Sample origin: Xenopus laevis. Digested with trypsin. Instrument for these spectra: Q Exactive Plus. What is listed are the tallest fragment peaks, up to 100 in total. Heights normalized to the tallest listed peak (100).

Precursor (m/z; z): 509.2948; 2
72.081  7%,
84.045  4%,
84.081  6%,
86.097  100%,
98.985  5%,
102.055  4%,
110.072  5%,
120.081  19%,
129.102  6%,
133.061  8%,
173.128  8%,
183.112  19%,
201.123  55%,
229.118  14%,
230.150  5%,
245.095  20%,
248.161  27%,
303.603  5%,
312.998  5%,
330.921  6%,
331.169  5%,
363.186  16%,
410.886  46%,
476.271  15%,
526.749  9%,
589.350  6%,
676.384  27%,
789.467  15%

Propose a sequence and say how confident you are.
1) EVISLIDTK	99%

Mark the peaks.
[(248.161, "y2"), (363.186, "y3"), (476.271, "y4"), (589.350, "y5"), (676.384, "y6"), (789.467, "y7"), (229.118, "b2"), (129.102, "y1-H2O"), (230.150, "y2-H2O"), (102.055, "a1"), (201.123, "a2"), (72.081, "immonium V"), (84.045, "immonium E-H2O"), (84.081, "immonium K-NH3"), (86.097, "immonium L/I")]